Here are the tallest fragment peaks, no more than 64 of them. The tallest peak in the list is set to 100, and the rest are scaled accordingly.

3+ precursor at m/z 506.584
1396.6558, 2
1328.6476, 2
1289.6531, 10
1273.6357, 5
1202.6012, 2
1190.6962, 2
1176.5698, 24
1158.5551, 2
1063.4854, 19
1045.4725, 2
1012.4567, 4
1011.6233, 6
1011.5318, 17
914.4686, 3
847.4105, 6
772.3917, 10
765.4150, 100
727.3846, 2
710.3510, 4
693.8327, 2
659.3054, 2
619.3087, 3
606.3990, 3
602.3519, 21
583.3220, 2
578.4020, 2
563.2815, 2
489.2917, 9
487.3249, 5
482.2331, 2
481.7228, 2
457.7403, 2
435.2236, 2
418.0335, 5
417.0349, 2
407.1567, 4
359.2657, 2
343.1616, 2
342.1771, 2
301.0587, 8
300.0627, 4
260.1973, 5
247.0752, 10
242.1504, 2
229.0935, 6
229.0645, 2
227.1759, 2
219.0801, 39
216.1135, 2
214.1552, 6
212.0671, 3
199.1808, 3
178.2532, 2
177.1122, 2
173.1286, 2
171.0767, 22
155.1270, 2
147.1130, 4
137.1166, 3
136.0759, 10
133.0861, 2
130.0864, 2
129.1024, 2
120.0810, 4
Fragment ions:
435.2236,y3 +YSR[Label:13C(6)15N(4)]
563.2815,y4 +Q
710.3510,y5 +F
847.4105,y6 +H
481.7228,y7++ +D
1063.4854,y8 +T
1176.5698,y9 +L
1289.6531,y10 +I
229.0935,b2 +NN
342.1771,b3 +I
1045.4725,y8-H2O
1158.5551,y9-H2O
693.8327,y11-NH3++
212.0671,b2-NH3
120.0810,F immonium
136.0759,Y immonium
Peptide call: NNILTDHFQYSR[Label:13C(6)15N(4)] (near certain)
Modifications: a heavy SILAC label on R12
Chemical formula: C60[13C]6H98N16[15N]4O21
Explained intensity: 22%
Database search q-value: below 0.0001
From protein: Solute carrier family 35 member E1 (SLC35E1, Q96K37)
Residues: 385-396
Organism: Homo sapiens

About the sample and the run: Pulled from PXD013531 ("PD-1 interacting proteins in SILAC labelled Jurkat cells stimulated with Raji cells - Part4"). The specimen is from Homo sapiens. The sample: strain: Jurkat T cells with heavy-labelled Raji B cells; material: PD-1-OST affinity-purified complexes from cell lysate; extract: Strep-Tactin affinity purification. The digestion used trypsin. Acquired on Orbitrap Fusion Lumos. Multiply charged fragments may be listed at their singly charged m/z, since the data were charge-deconvoluted.